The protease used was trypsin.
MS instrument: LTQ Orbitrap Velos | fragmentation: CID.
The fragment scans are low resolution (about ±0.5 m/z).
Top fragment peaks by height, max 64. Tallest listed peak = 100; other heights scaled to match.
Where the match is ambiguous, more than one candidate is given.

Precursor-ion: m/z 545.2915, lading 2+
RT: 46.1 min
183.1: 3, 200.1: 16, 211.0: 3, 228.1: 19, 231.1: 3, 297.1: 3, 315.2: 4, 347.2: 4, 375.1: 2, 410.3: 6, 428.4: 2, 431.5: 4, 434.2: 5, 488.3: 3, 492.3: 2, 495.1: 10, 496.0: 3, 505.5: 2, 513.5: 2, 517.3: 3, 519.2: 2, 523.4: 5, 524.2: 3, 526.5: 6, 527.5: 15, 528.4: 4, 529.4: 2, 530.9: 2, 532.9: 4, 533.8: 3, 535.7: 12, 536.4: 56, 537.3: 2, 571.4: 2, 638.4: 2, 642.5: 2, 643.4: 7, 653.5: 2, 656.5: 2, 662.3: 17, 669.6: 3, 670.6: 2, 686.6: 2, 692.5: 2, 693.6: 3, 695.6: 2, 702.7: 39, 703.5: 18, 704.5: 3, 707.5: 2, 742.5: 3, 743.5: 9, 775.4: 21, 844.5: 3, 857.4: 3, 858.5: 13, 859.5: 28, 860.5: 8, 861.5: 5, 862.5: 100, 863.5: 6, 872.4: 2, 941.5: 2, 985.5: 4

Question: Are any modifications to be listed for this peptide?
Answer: No modification to report.

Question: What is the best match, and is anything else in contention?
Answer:
- NLSIDISEAK (confidence 99%)

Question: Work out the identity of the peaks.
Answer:
y3: 347.2
y4: 434.2
y6: 662.3
y7: 775.4
y8: 862.5
y9(2+): 488.3
b2: 228.1
b3: 315.2
b6: 656.5
b7: 743.5
b8: 872.4
b3-H2O: 297.1
b4-H2O: 410.3
a2 or y2-H2O: 200.1
parent-H2O(2+): 536.4
y8 13C: 863.5

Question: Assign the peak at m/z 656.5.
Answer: The ion b6 accounts for m/z 656.5: the first 6 residues (NLSIDI), charge 1+.

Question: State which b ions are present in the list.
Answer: b2, b3, b6, b7 and b8.

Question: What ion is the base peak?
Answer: Assignment for m/z 862.5: y8, i.e. the last 8 residues (SIDISEAK), charge 1+.